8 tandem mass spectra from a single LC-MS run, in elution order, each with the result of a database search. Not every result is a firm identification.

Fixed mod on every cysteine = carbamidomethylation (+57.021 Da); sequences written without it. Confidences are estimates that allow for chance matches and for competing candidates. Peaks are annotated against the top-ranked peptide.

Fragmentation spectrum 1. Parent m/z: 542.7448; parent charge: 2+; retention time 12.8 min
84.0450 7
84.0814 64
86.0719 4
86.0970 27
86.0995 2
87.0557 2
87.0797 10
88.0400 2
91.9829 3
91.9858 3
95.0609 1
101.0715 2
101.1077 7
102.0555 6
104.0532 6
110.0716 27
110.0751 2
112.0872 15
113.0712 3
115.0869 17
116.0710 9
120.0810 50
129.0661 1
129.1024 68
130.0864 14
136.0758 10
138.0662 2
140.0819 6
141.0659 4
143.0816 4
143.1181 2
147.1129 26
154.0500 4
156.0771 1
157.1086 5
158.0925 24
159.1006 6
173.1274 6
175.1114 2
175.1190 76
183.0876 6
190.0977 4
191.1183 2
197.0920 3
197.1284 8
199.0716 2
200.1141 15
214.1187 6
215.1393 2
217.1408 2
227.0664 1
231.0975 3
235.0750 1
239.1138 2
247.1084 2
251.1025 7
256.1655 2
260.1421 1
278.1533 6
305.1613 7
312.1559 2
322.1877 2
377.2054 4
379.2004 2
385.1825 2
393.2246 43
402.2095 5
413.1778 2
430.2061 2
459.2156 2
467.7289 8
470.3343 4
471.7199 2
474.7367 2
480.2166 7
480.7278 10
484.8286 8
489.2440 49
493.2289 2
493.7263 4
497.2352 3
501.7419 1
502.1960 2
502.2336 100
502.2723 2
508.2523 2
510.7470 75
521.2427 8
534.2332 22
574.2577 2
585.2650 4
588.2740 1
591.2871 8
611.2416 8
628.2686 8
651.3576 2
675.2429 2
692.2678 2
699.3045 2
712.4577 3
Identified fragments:
  175.12 y1 +R
  322.19 y2 +F
  393.22 y3 +A
  508.25 y4 +D
  200.11 b1 +[Carbamyl]-R
  430.21 b3 +TE
  692.27 b5 +M[Oxidation]D
  157.11 y1-H2O
  158.09 y1-NH3
  305.16 y2-NH3
  591.29 y5-CH4SO
  413.18 b3-NH3
  628.27 b5-CH4SO
  675.24 b5-NH3
  699.30 b6-CH4SO
  402.21 a3
  510.75 precursor-CH4SO^2+
  534.23 precursor-NH3^2+
  84.05 imm E-H2O
  88.04 imm D
  102.06 imm E
  104.05 imm M
  112.09 imm R-NH3
  120.08 imm F
Candidate: [Carbamyl]-RTEM[Oxidation]DAFR (fairly confident, 85%)
Precursor error: -1.6 ppm

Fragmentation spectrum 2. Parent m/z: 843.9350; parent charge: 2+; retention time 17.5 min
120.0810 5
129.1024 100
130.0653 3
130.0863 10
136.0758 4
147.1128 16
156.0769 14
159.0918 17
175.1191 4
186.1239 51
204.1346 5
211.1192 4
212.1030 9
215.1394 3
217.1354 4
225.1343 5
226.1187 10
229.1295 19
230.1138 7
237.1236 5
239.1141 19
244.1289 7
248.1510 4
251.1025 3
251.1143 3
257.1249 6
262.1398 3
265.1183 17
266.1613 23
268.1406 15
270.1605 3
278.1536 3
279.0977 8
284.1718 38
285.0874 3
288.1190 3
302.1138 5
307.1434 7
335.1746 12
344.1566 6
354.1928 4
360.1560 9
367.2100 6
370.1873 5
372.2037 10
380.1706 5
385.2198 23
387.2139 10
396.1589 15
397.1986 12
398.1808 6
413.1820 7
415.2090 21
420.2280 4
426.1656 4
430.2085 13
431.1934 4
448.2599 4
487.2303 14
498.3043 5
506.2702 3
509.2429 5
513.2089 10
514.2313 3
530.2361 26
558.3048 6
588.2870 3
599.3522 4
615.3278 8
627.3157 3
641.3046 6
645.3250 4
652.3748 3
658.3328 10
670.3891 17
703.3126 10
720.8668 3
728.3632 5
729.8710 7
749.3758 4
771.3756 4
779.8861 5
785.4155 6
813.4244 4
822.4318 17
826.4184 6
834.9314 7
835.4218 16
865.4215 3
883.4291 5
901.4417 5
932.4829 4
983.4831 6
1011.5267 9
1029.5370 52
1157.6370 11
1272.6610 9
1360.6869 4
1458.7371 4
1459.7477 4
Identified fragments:
  147.11 y1 +K
  284.17 y2 +H
  385.22 y3 +T
  498.30 y4 +L
  599.35 y5 +T
  670.39 y6 +A
  785.42 y7 +D
  932.48 y8 +F
  1029.54 y9 +P
  1157.64 y10 +K
  1272.66 y11 +D
  1458.74 y12 +W
  729.87 y12^2+
  229.13 b2 +[Carbamyl]-GK
  415.21 b3 +W
  530.24 b4 +D
  658.33 b5 +K
  509.24 b8^2+ +PFD
  129.10 y1-H2O
  130.09 y1-NH3
  266.16 y2-H2O
  367.21 y3-H2O
  652.37 y6-H2O
  1011.53 y9-H2O
  506.27 y9-H2O^2+
  720.87 y12-H2O^2+
  211.12 b2-H2O
  212.10 b2-NH3
  397.20 b3-H2O
  398.18 b3-NH3
  513.21 b4-NH3
  641.30 b5-NH3
  387.21 a3
  834.93 precursor-H2O^2+
  835.42 precursor-NH3^2+
  215.14 int TL
  239.11 int TH
  244.13 int DK
  288.12 int DAT
  302.11 int WD
  360.16 int PFD
  430.21 int KWD
  431.19 int PFDA
  558.30 int KWDK
  645.33 int PFDATL
  120.08 imm F
  159.09 imm W
  1459.75 y12 isotope
Candidate: [Carbamyl]-GKWDKPFDATLTHK (fairly confident, 85%)
Precursor error: +1.7 ppm

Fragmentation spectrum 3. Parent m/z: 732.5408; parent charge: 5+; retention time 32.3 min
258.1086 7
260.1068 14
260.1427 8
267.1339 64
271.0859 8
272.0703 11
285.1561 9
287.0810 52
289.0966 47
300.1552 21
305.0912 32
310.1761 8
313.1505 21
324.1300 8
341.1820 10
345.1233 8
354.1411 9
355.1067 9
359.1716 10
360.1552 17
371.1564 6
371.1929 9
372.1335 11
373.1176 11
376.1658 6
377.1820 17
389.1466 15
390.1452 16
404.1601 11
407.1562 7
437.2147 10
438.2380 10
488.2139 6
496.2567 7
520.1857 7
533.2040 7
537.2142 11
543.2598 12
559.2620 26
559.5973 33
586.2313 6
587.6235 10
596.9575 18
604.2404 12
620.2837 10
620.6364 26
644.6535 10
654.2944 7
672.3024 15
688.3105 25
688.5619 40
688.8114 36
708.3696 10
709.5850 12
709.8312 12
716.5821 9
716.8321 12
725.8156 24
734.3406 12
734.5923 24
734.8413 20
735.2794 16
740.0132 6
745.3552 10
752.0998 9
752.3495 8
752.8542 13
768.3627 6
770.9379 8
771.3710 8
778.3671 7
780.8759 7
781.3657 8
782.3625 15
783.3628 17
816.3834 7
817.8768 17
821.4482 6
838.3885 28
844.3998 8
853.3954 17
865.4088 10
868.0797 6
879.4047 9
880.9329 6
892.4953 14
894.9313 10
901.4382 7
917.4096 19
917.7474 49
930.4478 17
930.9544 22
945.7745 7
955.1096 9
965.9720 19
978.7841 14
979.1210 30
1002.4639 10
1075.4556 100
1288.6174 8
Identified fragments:
  267.13 y2 +TF
  654.29 y5 +VCQ
  305.09 b3 +GSC
  404.16 b4 +V
  533.20 b5 +E
  604.24 b6 +A
  735.28 b7 +M
  1075.46 b10 +KPD
  917.41 b25^3+
  955.11 b26^3+ +I
  978.78 b27^3+ +A
  1002.46 b28^3+ +A
  377.18 y3-H2O
  537.21 y4-H2O
  287.08 b3-H2O
  586.23 b6-H2O
  376.17 a4
  300.16 int VEA
  324.13 int HAD
  341.18 int KPD
  354.14 int SEH
  371.19 int ADIA
  372.13 int CQT-H2O
  389.15 int CVE
  390.15 int CQT
  437.21 int DIHA
  438.24 int KPDP
  917.75 b25^3+ isotope
  979.12 b27^3+ isotope
Candidate: GSCVEAMKPDPKPDGLSEHYDIHADIAAVCQTF (fairly confident, 90%)
Precursor error: +3.8 ppm

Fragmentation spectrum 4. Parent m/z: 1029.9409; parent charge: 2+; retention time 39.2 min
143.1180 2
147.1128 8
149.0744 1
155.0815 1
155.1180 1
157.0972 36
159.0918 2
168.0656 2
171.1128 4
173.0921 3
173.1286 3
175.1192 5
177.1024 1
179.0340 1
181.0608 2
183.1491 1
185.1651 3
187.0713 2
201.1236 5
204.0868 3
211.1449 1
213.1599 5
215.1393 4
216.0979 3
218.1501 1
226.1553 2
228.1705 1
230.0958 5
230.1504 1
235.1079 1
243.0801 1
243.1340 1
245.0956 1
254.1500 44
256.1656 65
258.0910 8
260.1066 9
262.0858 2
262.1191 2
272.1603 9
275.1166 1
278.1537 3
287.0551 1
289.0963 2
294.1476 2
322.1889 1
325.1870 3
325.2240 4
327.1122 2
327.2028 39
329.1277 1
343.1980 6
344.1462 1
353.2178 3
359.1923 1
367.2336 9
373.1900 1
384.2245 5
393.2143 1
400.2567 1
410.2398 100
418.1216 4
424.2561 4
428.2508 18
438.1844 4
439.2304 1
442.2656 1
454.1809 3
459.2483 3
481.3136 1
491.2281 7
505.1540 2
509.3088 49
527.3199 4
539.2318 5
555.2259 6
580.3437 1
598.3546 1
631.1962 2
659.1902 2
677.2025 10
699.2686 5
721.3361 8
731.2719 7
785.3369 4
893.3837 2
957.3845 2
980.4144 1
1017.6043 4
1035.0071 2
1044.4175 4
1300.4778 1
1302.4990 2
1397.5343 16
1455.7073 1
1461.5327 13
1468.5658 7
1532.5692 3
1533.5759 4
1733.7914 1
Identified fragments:
  147.11 y1 +K
  278.15 y2 +M
  438.18 y3 +C
  539.23 y4 +T
  785.34 y6 +M[Oxidation]V
  957.38 y8 +GD
  1044.42 y9 +S
  1461.53 y12 +PCC
  731.27 y12^2+
  1532.57 y13 +A
  157.10 b1 +[Carbamyl]-I
  256.17 b2 +V
  327.20 b3 +A
  428.25 b4 +T
  527.32 b5 +V
  598.35 b6 +A
  721.34 y6-CH4SO
  893.38 y8-CH4SO
  980.41 y9-CH4SO
  1300.48 y11-CH4SO
  1397.53 y12-CH4SO
  699.27 y12-CH4SO^2+
  1468.57 y13-CH4SO
  410.24 b4-H2O
  509.31 b5-H2O
  580.34 b6-H2O
  228.17 a2
  400.26 a4
  143.12 int VA-CO
  155.08 int AT-H2O
  171.11 int VA
  173.09 int AT
  173.13 int TV-CO
  201.12 int TV
  230.10 int PC-CO
  254.15 int VAT-H2O
  258.09 int PC
  262.09 int TC
  272.16 int VAT
  329.13 int APC
  343.20 int ATVA
  418.12 int PCC
  505.15 int PCCS
  677.20 int PCCSGD
  1533.58 y13 isotope
Candidate: [Carbamyl]-IVATVAPCCSGDM[Oxidation]VTCMK (leaning, 80%) or [Carbamyl]-IVATVAPCCSGDMVTCM[Oxidation]K (doubtful, 10%)
The doubt is over which residue is modified.

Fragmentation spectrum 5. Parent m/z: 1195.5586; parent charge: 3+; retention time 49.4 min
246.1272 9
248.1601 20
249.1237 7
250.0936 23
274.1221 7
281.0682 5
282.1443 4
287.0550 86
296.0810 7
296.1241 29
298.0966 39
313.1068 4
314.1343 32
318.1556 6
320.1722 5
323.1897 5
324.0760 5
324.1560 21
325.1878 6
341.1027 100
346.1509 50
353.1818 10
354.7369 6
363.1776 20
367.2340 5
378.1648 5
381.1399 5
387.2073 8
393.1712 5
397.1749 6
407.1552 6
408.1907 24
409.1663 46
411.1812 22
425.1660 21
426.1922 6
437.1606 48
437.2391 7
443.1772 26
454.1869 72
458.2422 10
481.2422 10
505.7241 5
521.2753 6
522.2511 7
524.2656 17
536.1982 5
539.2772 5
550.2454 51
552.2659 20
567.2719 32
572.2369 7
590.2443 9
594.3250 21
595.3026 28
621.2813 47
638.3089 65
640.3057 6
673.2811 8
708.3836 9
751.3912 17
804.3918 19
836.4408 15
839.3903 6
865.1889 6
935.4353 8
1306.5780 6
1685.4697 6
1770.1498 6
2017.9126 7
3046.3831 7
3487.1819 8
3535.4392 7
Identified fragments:
  248.16 y2 +TK
  408.19 y3 +C
  521.28 y4 +L
  804.39 y7 +GPE
  935.44 y8 +M
  341.10 b2 +[Carbamyl]-HC
  454.19 b3 +I
  567.27 b4 +L
  638.31 b5 +A
  751.39 b6 +I
  3046.38 b27-H2O
  313.11 a2
  426.19 a3
  539.28 a4
  296.12 int PDT-H2O
  314.13 int PDT
  324.16 int PPE
  378.16 int TEF
  387.21 int CIL
  437.24 int PPEL
  443.18 int PDTE
  458.24 int CILA
  552.27 int PPELD
  590.24 int PDTEF
Candidate: [Carbamyl]-HCILAIQPDTEFTPPELDASSFHMGPELCTK (doubtful, 30%)

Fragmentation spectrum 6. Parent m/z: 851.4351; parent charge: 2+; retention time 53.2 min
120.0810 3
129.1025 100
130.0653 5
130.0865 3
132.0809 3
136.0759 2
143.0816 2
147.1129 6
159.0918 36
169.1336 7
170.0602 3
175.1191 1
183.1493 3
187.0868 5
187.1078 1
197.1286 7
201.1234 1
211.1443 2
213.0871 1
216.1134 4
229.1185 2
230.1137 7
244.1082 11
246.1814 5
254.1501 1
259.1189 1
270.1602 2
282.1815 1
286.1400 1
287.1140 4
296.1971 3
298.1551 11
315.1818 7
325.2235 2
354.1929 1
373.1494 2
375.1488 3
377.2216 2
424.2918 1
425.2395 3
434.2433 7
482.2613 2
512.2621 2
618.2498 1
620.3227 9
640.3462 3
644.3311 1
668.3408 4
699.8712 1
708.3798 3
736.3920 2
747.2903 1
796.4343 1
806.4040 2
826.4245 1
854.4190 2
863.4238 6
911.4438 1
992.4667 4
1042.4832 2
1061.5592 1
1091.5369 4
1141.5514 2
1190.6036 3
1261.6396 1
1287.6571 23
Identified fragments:
  147.11 y1 +K
  246.18 y2 +V
  377.22 y3 +M
  434.24 y4 +G
  620.32 y5 +W
  806.40 y6 +W
  863.42 y7 +G
  992.47 y8 +E
  1091.54 y9 +V
  1190.60 y10 +V
  1287.66 y11 +P
  644.33 y11^2+
  708.38 y12^2+ +K
  287.11 b2 +[Carbamyl]-GW
  512.26 b4 +KP
  129.10 y1-H2O
  130.09 y1-NH3
  699.87 y12-NH3^2+
  259.12 a2
  286.14 int VEG
  296.20 int PVV
  325.22 int KPV
  373.15 int EGW
  375.15 int WGM
  424.29 int KPVV
  425.24 int PVVE
  482.26 int PVVEG
  668.34 int PVVEGW
  159.09 imm W
Candidate: [Carbamyl]-GWKPVVEGWWGMVK (fairly confident, 90%)
Precursor error: +3.5 ppm

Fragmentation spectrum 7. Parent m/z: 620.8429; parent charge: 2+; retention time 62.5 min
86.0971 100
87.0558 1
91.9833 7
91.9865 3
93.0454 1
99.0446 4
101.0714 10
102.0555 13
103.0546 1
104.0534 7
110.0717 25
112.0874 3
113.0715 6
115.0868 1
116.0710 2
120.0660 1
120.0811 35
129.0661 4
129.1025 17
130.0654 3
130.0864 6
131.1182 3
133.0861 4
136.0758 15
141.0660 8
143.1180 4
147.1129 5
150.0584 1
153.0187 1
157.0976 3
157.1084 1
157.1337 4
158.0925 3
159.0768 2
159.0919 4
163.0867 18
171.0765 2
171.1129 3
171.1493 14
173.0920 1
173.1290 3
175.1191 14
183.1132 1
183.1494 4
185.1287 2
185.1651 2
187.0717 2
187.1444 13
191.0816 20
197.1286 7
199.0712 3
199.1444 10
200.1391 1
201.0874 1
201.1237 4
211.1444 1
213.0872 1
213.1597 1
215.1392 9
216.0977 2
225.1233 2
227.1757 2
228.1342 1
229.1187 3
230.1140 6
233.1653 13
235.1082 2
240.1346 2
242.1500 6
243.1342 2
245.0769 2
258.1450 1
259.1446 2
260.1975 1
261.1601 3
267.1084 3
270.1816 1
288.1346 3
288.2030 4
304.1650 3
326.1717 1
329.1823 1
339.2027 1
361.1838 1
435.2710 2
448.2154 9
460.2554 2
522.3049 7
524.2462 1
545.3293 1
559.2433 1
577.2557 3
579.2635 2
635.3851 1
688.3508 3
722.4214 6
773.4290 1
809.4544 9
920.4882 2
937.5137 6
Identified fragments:
  175.12 y1 +R
  288.20 y2 +L
  435.27 y3 +F
  522.30 y4 +S
  635.39 y5 +I
  722.42 y6 +S
  809.45 y7 +S
  937.51 y8 +Q
  191.08 b1 +[Carbamyl]-F
  304.17 b2 +I
  157.11 y1-H2O
  158.09 y1-NH3
  920.49 y8-NH3
  460.26 y8-H2O^2+
  163.09 a1
  173.13 int SI-CO
  183.11 int SI-H2O
  201.12 int SI
  216.10 int QS
  233.17 int FL-CO
  235.11 int SF
  242.15 int IQ
  261.16 int FL
  329.18 int IQS
  86.10 imm L/I
  101.07 imm Q
  112.09 imm R-NH3
  120.08 imm F
Candidate: [Carbamyl]-FIQSSISFLR (fairly confident, 90%)
Precursor error: +8.1 ppm

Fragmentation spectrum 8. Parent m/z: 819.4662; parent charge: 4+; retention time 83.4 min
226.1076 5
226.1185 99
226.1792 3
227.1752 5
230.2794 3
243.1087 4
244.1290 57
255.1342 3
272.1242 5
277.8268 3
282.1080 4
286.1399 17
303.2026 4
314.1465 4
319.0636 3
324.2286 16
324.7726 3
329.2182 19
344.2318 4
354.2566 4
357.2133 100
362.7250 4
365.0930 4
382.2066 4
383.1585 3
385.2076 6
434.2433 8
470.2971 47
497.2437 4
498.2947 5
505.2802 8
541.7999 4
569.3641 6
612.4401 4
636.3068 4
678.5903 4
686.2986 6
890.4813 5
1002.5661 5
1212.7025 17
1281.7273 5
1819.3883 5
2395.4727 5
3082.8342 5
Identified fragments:
  303.20 y3 +GVK
  434.24 y4 +M
  505.28 y5 +A
  1002.57 y10
  1212.70 y12 +PL
  244.13 b2 +[Carbamyl]-SL
  357.21 b3 +I
  470.30 b4 +L
  569.36 b5 +V
  226.12 b2-H2O
  329.22 a3
  227.18 int LI
  243.11 int QN
  272.12 int AEA
  286.14 int LGD
  314.15 int AQN
  324.23 int PLI
  385.21 int GDLV
Candidate: [Carbamyl]-SLILVGLAQNLPDSTLGDLVPLIAEALAMGVK (tentative, 40%)

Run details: Digestion enzyme: trypsin. The instrument in this experiment was Q Exactive; ions were fragmented by HCD.